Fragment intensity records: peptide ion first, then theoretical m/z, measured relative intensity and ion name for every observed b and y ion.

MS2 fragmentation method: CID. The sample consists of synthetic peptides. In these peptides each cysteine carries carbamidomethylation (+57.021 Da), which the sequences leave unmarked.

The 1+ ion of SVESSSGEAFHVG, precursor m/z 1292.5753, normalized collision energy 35
530.2722 3 y5
716.3362 3 y7
803.3682 5 y8
834.3476 2 b9
977.4323 10 y10
981.4160 5 b10
1106.4749 6 y11
1118.4749 67 b11
1217.5433 100 b12

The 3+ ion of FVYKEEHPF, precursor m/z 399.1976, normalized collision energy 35
166.0863 2 y1
247.1441 9 b2
263.1390 12 y2
467.2269 12 b7²⁺
475.2243 100 y7²⁺
515.7533 1 b8²⁺
524.7585 15 y8²⁺
658.2831 2 y5

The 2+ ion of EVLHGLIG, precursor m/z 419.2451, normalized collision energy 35
189.1234 30 y2
229.1183 2 b2
302.2074 8 y3
325.1870 2 b6²⁺
359.2289 81 y4
381.7291 100 b7²⁺
479.2613 1 b4
496.2878 2 y5
609.3719 6 y6
649.3668 33 b6
762.4509 5 b7

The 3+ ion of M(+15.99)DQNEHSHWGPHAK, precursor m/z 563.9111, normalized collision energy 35
218.1499 10 y2
263.0696 14 b2
348.1848 7 y6²⁺
391.1282 10 b3
416.7143 7 y7²⁺
452.2616 10 y4
460.2303 28 y8²⁺
498.1854 28 b8²⁺
509.2831 34 y5
528.7598 45 y9²⁺
591.2251 17 b9²⁺
593.2811 14 y10²⁺
619.7358 7 b10²⁺
634.2137 10 b5
650.3025 79 y11²⁺
668.2622 100 b11²⁺
695.3624 41 y6
714.3318 72 y12²⁺
736.7916 48 b12²⁺
771.2726 52 b6
772.3102 93 b13²⁺
832.4213 7 y7
919.4533 7 y8
995.3636 3 b8

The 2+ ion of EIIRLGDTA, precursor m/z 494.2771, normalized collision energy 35
191.1026 6 y2
243.1339 3 b2
256.6632 2 b4²⁺
306.1296 3 y3
313.2052 2 b5²⁺
356.2180 1 b3
363.1510 4 y4
373.2138 2 y7²⁺
429.7558 1 y8²⁺
449.7533 7 b8²⁺
476.2351 100 y5
512.3191 3 b4
625.4032 2 b5
632.3362 22 y6
682.4246 2 b6
745.4203 8 y7
797.4516 2 b7

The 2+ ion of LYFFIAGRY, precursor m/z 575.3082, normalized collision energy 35
182.0812 9 y1
277.1547 44 b2
338.1823 5 y2
395.2037 78 y3
424.2231 31 b3
437.2345 14 y7²⁺
466.2408 84 y4
484.7713 35 b8²⁺
518.7662 1 y8²⁺
579.3250 9 y5
684.3755 40 b5
726.3933 52 y6
755.4127 47 b6
812.4341 3 b7
873.4617 100 y7
968.5353 34 b8
1036.5250 3 y8

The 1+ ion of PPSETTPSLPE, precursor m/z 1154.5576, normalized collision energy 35
411.1874 13 b4
512.2351 7 b5
542.2820 5 y5
613.2828 27 b6
643.3297 4 y6
710.3356 3 b7
797.3676 11 b8
873.4200 3 y8
910.4517 100 b9
1007.5044 19 b10
1057.5048 7 y10

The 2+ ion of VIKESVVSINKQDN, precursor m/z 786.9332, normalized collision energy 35
341.2547 3 b3
376.1463 2 y3
470.2973 12 b4
504.2412 4 y4
552.2882 2 y10²⁺
557.3293 11 b5
599.3637 4 b11²⁺
618.2842 21 y5
656.3978 20 b6
663.3930 16 b12²⁺
680.8570 40 y12²⁺
720.9065 100 b13²⁺
731.3682 12 y6
737.3990 10 y13²⁺
755.4662 37 b7
818.4003 41 y7
842.4982 7 b8
917.4687 30 y8
955.5823 13 b9
1016.5371 9 y9
1069.6252 6 b10
1103.5691 14 y10
1197.7201 10 b11
1232.6117 11 y11
1325.7787 2 b12
1360.7067 4 y12

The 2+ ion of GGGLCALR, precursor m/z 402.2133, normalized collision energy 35
172.0717 3 b3
175.1190 11 y1
260.1390 4 y4²⁺
285.1557 28 b4
288.2030 11 y2
316.6811 13 y5²⁺
345.1918 28 y6²⁺
359.2401 30 y3
373.7025 7 y7²⁺
445.1864 12 b5
516.2235 6 b6
519.2708 100 y4
629.3076 10 b7
632.3549 3 y5
689.3763 4 y6

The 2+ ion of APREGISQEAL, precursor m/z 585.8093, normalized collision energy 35
203.1390 4 y2
312.6768 2 b6²⁺
325.1983 5 b3
332.1816 2 y3
420.2221 4 b8²⁺
454.2408 4 b4
460.2402 2 y4
484.7434 45 b9²⁺
501.7644 1 y9²⁺
511.2623 17 b5
520.2620 100 b10²⁺
547.2722 6 y5
550.2908 5 y10²⁺
624.3464 25 b6
711.3784 8 b7
839.4370 13 b8
846.4203 2 y8
968.4796 14 b9
1039.5167 3 b10

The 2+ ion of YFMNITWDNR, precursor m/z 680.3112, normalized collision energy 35
289.1619 15 y2
311.1390 19 b2
404.1888 14 y3
442.1795 4 b3
525.2453 11 y8²⁺
556.2224 9 b4
590.2681 31 y4
598.7795 3 y9²⁺
669.3065 31 b5
691.3158 100 y5
770.3542 8 b6
804.3999 19 y6
918.4428 33 y7
956.4335 6 b7
1049.4833 44 y8
1071.4604 8 b8
1185.5034 1 b9
1196.5518 1 y9

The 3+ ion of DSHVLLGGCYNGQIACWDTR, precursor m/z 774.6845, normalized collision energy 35
276.1666 14 y2
333.1845 2 b6²⁺
340.1252 3 b3
369.1554 6 y5²⁺
390.2060 2 b8²⁺
391.1936 13 y3
404.6740 6 y6²⁺
439.1936 7 b4
461.2160 5 y7²⁺
525.2453 5 y8²⁺
552.2776 11 b5
553.7560 4 y9²⁺
577.2729 23 y4
608.7744 20 b11²⁺
637.2852 11 b12²⁺
665.3617 16 b6
692.3091 32 y11²⁺
701.3145 31 b13²⁺
722.3832 12 b7
737.3035 51 y5
757.8564 100 b14²⁺
779.4046 1 b8
793.3750 21 b15²⁺
800.8352 5 y13²⁺
808.3406 94 y6
829.3459 12 y14²⁺
873.3903 20 b16²⁺
885.8879 7 y15²⁺
921.4247 41 y7
939.4353 10 b9
942.4300 6 y16²⁺
966.4300 11 b17²⁺
991.9642 7 y17²⁺
1023.9435 21 b18²⁺
1049.4833 5 y8
1060.4937 7 y18²⁺
1074.4673 11 b19²⁺
1102.4987 6 b10
1106.5048 10 y9
1216.5415 5 b11
1220.5477 3 y10
1273.5630 3 b12
1401.6216 5 b13
1514.7057 1 b14
1585.7428 3 b15

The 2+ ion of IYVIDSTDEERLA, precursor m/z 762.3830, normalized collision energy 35
277.1547 23 b2
359.2401 6 y3
376.2231 36 b3
488.2827 9 y4
489.3072 10 b4
518.2331 5 y9²⁺
574.7751 5 y10²⁺
604.3341 19 b5
617.3253 13 y5
624.3093 16 y11²⁺
661.3171 79 b11²⁺
691.3661 13 b6
705.8410 18 y12²⁺
717.8592 100 b12²⁺
732.3522 49 y6
792.4138 4 b7
833.4000 17 y7
907.4407 5 b8
920.4319 23 y8
1035.4589 45 y9
1036.4833 25 b9
1148.5430 35 y10
1165.5259 5 b10
1247.6113 18 y11
1321.6271 10 b11

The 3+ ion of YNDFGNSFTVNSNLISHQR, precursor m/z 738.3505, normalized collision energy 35
278.1135 10 b2
377.2219 3 y6²⁺
393.1405 14 b3
477.7594 2 y8²⁺
527.2685 5 y4
534.7809 4 y9²⁺
540.2089 5 b4
584.3151 2 y10²⁺
597.2303 3 b5
634.8389 10 y11²⁺
640.3525 4 y5
708.3731 17 y12²⁺
711.2733 5 b6
751.8892 16 y13²⁺
753.4366 4 y6
798.3053 1 b7
808.9106 15 y14²⁺
837.4213 90 y15²⁺
867.4796 2 y7
910.9556 53 y16²⁺
945.3737 1 b8
955.9370 12 b17²⁺
968.4690 100 y17²⁺
1025.4905 11 y18²⁺
1068.5544 2 y9